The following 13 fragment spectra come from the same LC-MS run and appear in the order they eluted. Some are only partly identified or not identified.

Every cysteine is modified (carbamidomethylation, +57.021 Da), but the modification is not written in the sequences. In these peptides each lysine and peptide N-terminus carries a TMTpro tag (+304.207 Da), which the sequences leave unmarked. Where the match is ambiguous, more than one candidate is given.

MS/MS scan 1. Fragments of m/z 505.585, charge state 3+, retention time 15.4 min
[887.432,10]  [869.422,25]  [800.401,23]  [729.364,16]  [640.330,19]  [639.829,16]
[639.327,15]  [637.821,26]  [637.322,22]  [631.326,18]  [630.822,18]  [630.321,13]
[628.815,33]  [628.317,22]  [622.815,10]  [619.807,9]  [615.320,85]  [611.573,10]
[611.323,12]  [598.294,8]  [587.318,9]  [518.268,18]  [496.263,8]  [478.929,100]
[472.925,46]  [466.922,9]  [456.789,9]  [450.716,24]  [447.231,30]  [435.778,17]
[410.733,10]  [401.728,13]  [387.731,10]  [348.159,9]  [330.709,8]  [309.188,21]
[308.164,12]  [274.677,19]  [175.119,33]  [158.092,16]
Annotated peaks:
* 615.32 = y7+
* 472.93 = precursor-H3PO4+++
* 175.12 = y1+
* 447.23 = y5+
* 869.42 = y10-H3PO4+
* 450.72 = b5++
* 800.40 = y9+
* 309.19 = b3-H3PO4++
* 274.68 = b2++
* 518.27 = y6+
* 158.09 = y1-NH3+
* 729.36 = y8+
* 401.73 = b5-H3PO4++
* 308.16 = y7++
* 598.29 = y7-NH3+
Call: SRS[+79.9663]ANPAGAGSR
Estimated confidence: leaning, 65%
Next best: S[+79.9663]RSANPAGAGSR (doubtful, 30%)
Species: Homo sapiens

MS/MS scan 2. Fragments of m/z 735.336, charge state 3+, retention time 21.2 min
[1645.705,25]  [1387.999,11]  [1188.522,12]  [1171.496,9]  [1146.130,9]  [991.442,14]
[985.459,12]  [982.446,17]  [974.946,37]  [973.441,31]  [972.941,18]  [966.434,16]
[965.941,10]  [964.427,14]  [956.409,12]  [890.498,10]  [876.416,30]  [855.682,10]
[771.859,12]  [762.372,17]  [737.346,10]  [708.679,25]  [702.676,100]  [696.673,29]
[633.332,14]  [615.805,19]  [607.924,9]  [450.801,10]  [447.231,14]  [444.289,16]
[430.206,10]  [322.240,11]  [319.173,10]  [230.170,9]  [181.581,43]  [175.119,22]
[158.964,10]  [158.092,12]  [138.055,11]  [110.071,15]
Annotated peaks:
* 702.68 = precursor-H3PO4+++
* 973.44 = y9-H2O+
* 876.42 = y8+
* 1645.71 = y16-H3PO4+
* 175.12 = y1+
* 615.81 = b9-H3PO4++
* 762.37 = y7+
* 633.33 = y6+
* 991.44 = y9+
* 447.23 = y4+
* 158.09 = y1-NH3+
* 1188.52 = y11-H3PO4+
* 319.17 = y3+
* 737.35 = b11-H3PO4++
* 430.21 = y4-NH3+
Call: RPSGSEQS[+79.9663]DNESVQSGR
Estimated confidence: leaning, 80%
Next best: RPSGS[+79.9663]EQSDNESVQSGR (doubtful, 10%); RPS[+79.9663]GSEQSDNESVQSGR (doubtful, 5%)
Species: Homo sapiens

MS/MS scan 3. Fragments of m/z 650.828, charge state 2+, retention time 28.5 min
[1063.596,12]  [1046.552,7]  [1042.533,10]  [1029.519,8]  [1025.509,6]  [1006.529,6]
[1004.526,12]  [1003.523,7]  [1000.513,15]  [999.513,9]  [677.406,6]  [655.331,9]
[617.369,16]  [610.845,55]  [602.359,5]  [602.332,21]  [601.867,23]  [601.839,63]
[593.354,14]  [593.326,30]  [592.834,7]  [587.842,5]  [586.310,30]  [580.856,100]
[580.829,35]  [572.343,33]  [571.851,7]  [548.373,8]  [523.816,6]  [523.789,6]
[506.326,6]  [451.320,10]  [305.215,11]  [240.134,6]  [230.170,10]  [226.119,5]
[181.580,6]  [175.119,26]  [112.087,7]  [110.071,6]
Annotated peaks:
* 601.84 = precursor-H3PO4++
* 586.31 = y4+
* 175.12 = y1+
* 617.37 = b3-H3PO4+
* 305.22 = cleaved tag
* 655.33 = y5-H3PO4+
* 112.09 = immonium R-NH3
Call: SRS[+79.9663]PQWR
Estimated confidence: fairly confident, 95%
Species: Homo sapiens

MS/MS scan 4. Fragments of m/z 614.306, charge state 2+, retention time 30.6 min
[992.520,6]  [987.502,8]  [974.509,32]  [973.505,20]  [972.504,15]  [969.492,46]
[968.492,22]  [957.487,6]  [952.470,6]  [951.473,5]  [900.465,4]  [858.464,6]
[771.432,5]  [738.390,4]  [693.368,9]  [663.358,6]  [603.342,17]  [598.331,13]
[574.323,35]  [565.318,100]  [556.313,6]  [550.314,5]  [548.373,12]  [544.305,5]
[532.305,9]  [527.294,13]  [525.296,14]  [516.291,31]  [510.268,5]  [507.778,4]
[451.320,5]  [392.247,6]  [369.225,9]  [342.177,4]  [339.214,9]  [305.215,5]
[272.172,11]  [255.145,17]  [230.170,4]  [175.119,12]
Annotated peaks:
* 565.32 = precursor-H3PO4++
* 255.15 = y2-NH3+
* 603.34 = b4-H3PO4+
* 527.29 = y5+
* 598.33 = y6+
* 175.12 = y1+
* 272.17 = y2+
* 532.31 = b3-H3PO4+
* 392.25 = b1+
* 858.46 = b7-H3PO4+
* 510.27 = y5-NH3+
* 305.22 = cleaved tag
* 771.43 = b6-H3PO4+
* 342.18 = y3-NH3+
* 738.39 = y8-H3PO4+
Call: SAS[+79.9663]APASPR
Estimated confidence: confident, 98%
Species: Homo sapiens

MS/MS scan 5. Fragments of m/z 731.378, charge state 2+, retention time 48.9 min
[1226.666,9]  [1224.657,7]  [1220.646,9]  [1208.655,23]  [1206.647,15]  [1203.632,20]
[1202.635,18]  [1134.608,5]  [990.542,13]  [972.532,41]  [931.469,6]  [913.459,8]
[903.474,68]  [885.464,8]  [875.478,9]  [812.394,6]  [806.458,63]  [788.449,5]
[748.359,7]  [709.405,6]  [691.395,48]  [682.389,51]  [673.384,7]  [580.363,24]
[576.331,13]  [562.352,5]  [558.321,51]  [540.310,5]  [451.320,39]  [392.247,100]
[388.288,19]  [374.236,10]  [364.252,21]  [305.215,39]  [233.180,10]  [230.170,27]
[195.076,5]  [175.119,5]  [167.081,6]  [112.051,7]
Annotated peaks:
* 392.25 = b1+
* 806.46 = y4+
* 682.39 = precursor-H3PO4++
* 558.32 = b3-H3PO4+
* 691.40 = y3-H2O+
* 972.53 = y6-H3PO4+
* 451.32 = y1+
* 305.22 = cleaved tag
* 580.36 = y2+
* 364.25 = a1+
* 875.48 = y5-H3PO4+
* 913.46 = b6-H3PO4+
* 709.41 = y3+
* 562.35 = y2-H2O+
* 788.45 = y4-H2O+
Call: SPS[+79.9663]PEEK
Estimated confidence: confident, 98%

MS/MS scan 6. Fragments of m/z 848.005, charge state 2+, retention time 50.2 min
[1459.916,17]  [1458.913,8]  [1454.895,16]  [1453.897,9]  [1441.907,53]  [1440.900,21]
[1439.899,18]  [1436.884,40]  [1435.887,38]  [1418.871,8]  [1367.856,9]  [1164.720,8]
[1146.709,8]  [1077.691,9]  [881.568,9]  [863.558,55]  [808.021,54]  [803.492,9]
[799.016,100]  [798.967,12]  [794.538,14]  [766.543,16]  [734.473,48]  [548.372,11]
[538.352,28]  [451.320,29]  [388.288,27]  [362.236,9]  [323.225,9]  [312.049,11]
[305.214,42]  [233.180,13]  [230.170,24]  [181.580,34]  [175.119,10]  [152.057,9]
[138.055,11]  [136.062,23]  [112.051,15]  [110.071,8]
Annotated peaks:
* 799.02 = precursor-H3PO4++
* 863.56 = b3-H3PO4+
* 734.47 = y4+
* 305.21 = cleaved tag
* 451.32 = y1+
* 538.35 = y2+
* 766.54 = a2+
* 794.54 = b2+
* 803.49 = y5-H3PO4+
* 362.24 = b1+
* 1146.71 = b6-H3PO4+
Call: GKS[+79.9663]PVSK
Estimated confidence: confident, 99%
Species: Homo sapiens

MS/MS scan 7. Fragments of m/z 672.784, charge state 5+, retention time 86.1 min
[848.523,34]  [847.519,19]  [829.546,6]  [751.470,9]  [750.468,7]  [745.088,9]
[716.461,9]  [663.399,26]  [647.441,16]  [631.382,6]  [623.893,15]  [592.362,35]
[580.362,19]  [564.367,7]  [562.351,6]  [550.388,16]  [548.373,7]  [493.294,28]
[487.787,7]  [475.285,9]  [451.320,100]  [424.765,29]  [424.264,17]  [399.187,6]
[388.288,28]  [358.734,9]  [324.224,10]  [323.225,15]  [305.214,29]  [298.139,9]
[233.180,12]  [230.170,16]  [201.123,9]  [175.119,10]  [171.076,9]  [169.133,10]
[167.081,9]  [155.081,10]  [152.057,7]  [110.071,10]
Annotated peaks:
* 451.32 = y1+
* 592.36 = b3+
* 305.21 = cleaved tag
* 493.29 = b2+
* 663.40 = b4+
* 647.44 = y3+
* 550.39 = y2+
* 324.22 = y3++
* 201.12 = int. VT
* 358.73 = y4-H3PO4++
* 745.09 = b13+++
* 716.46 = y4-H3PO4+
* 475.29 = b2-H2O+
* 564.37 = a3+
* 829.55 = y5-H3PO4+
Call: TSVATSTEGKDKDVTLS[+79.9663]PVK
Estimated confidence: fairly confident, 90%
Species: Homo sapiens

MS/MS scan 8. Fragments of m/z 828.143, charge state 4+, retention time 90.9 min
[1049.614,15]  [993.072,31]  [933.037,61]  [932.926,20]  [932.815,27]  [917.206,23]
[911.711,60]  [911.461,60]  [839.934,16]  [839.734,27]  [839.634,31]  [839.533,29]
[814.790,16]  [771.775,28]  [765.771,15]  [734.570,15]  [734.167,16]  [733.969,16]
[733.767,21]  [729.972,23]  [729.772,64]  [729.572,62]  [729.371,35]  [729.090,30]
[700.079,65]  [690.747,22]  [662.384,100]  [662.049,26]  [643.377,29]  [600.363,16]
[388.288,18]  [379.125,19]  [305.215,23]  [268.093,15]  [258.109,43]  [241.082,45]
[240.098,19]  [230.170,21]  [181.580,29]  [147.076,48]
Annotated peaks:
* 662.38 = b9+++
* 700.08 = b10+++
* 147.08 = y1+
* 258.11 = y2-H2O+
* 993.07 = b9++
* 729.09 = b11+++
* 643.38 = b8+++
* 771.78 = b12+++
* 305.22 = cleaved tag
* 814.79 = b13+++
* 600.36 = b7+++
* 1049.61 = b10++
Call: KLEKEEEEGISQES[+79.9663]S[+79.9663]EEEQ
Estimated confidence: tentative, 40%
Next best: KLEKEEEEGIS[+79.9663]QESS[+79.9663]EEEQ (doubtful, 25%); KLEKEEEEGIS[+79.9663]QES[+79.9663]SEEEQ (doubtful, 25%)
Species: Homo sapiens

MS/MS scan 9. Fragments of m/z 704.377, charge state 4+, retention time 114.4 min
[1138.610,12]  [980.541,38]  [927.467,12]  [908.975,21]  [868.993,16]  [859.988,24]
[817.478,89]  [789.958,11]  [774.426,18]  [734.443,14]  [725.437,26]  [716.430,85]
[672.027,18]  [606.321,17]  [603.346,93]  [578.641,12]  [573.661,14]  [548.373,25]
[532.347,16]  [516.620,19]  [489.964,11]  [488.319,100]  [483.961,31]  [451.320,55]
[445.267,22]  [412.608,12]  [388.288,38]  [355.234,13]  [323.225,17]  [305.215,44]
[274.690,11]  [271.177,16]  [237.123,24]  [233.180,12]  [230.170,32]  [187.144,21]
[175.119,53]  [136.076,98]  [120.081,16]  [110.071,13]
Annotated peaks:
* 488.32 = y4+
* 136.08 = immonium Y
* 603.35 = y5+
* 817.48 = y7+
* 716.43 = y6+
* 175.12 = y1+
* 305.22 = cleaved tag
* 980.54 = y8+
* 725.44 = b8-H3PO4++
* 908.98 = b11-H2O++
* 516.62 = b8+++
* 774.43 = b8++
* 532.35 = b4-H3PO4++
* 271.18 = y2-NH3+
* 868.99 = b11-H3PO4++
* 1138.61 = y10+
* 578.64 = b10+++
* 789.96 = b9-H3PO4++
Call: KRTS[+79.9663]SIADEGTYTLDSILR
Estimated confidence: leaning, 65%
Next best: KRT[+79.9663]SSIADEGTYTLDSILR (doubtful, 25%); KRTSS[+79.9663]IADEGTYTLDSILR (doubtful, 5%)
Species: Homo sapiens

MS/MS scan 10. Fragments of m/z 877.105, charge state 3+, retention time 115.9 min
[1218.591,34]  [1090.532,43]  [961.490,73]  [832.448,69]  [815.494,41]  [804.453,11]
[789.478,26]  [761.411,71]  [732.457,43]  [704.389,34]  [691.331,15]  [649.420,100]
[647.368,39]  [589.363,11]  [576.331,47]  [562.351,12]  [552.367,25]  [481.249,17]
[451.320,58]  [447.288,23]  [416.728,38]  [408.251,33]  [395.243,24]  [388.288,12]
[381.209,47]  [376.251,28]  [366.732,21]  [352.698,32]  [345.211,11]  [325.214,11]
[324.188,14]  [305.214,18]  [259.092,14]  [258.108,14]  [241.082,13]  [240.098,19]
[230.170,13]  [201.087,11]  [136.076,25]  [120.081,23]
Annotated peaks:
* 649.42 = y3+
* 961.49 = b8+
* 761.41 = b6+
* 832.45 = b7+
* 451.32 = y1+
* 576.33 = b3+
* 732.46 = y4-H3PO4+
* 1090.53 = b9+
* 647.37 = b4+
* 704.39 = b5+
* 1218.59 = b10+
* 376.25 = b1+
* 136.08 = immonium Y
* 552.37 = y2+
* 120.08 = immonium F
* 447.29 = b2+
* 366.73 = y4-H3PO4++
* 240.10 = int. EQ-H2O
* 305.21 = cleaved tag
* 258.11 = int. EQ
* 259.09 = int. EE
* 241.08 = int. EE-H2O
* 804.45 = a7+
* 325.21 = y3++
* 201.09 = int. AE
Call: AAEAGGAEEQYGFLTT[+79.9663]PTK
Estimated confidence: confident, 98%
Species: Homo sapiens

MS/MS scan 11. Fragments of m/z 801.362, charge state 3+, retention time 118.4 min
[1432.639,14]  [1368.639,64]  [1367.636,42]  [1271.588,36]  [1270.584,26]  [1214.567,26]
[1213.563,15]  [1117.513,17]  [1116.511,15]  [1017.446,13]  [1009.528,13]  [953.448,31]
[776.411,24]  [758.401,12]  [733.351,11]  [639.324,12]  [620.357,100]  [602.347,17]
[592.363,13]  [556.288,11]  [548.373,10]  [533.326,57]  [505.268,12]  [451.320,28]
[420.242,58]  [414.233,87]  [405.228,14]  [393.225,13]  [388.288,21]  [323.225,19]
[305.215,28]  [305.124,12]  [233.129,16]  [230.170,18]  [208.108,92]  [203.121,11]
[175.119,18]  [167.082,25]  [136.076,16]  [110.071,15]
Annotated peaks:
* 620.36 = b3+
* 1368.64 = y12-CH4SO+ iso1
* 420.24 = b1+
* 533.33 = b2+
* 1367.64 = y12-CH4SO+
* 1271.59 = y11-CH4SO+ iso1
* 953.45 = y8-CH4SO+
* 305.22 = cleaved tag
* 1270.58 = y11-CH4SO+
* 776.41 = b5-H3PO4+
* 175.12 = y1+
* 602.35 = b3-H2O+
* 1117.51 = y9-CH4SO+ iso1
* 136.08 = immonium Y
* 1116.51 = y9-CH4SO+
* 1213.56 = y10-CH4SO+
* 592.36 = a3+
* 393.23 = y3+
* 1017.45 = y8+
* 639.32 = y5-CH4SO+
* 556.29 = y4+
Call: DLSSS[+79.9663]PPGPYGQEM[+15.9949]YAFR
Estimated confidence: leaning, 65%
Next best: DLSS[+79.9663]SPPGPYGQEM[+15.9949]YAFR (doubtful, 20%)
Species: Homo sapiens

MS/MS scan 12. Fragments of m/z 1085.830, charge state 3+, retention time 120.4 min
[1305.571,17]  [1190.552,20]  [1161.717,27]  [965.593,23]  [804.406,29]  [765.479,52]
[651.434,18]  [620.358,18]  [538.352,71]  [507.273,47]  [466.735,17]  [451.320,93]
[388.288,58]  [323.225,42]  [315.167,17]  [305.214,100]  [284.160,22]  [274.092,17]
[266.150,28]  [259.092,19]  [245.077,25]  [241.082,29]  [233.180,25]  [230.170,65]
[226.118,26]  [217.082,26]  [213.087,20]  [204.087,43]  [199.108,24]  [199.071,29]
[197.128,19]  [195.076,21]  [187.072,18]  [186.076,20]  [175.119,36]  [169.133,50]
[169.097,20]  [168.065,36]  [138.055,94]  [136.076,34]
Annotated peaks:
* 305.21 = cleaved tag
* 451.32 = y1+
* 538.35 = y2+
* 765.48 = y4+
* 507.27 = b2+
* 804.41 = b5-H3PO4+
* 266.15 = int. PVS-H2O
* 1161.72 = y8+
* 965.59 = y6+
* 284.16 = int. PVS
* 1190.55 = b8-H3PO4+
* 620.36 = b3+
* 651.43 = y3+
* 1305.57 = b9-H3PO4+
* 315.17 = int. SIN
Call: SDIS[+79.9663]DQEEDEESEGCPVSINLSK
Estimated confidence: confident, 99%
Species: Homo sapiens

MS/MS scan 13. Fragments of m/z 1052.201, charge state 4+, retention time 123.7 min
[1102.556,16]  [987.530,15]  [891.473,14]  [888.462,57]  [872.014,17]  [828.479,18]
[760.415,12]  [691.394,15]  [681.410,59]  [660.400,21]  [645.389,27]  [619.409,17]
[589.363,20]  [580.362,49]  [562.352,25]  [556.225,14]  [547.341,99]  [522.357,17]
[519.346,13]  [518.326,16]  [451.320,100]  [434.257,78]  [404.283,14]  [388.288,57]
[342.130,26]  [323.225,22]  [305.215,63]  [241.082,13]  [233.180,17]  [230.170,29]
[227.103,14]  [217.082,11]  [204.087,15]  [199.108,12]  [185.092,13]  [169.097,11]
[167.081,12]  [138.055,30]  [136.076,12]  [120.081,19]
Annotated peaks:
* 451.32 = y1+
* 547.34 = b2+
* 434.26 = b1+
* 305.22 = cleaved tag
* 681.41 = y3+
* 888.46 = b5+
* 580.36 = y2+
* 342.13 = int. PED
* 562.35 = y2-H2O+
* 120.08 = immonium F
* 828.48 = y4+
* 1102.56 = b7+
* 691.39 = int. EEK
* 987.53 = b6+
* 556.23 = int. PEDVD
* 227.10 = int. PE
* 519.35 = a2+
* 199.11 = int. PE-CO
Call: EIPEDVDM[+15.9949]EEEKES[+79.9663]EDS[+79.9663]DEENDFTEK
Estimated confidence: fairly confident, 90%
Species: Homo sapiens

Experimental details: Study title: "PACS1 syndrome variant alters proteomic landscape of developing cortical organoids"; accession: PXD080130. Taxon: Homo sapiens. The sample: material: cortical organoids. The proteins underwent trypsin digestion. Precursors were fragmented using HCD; instrument: Orbitrap Fusion Lumos.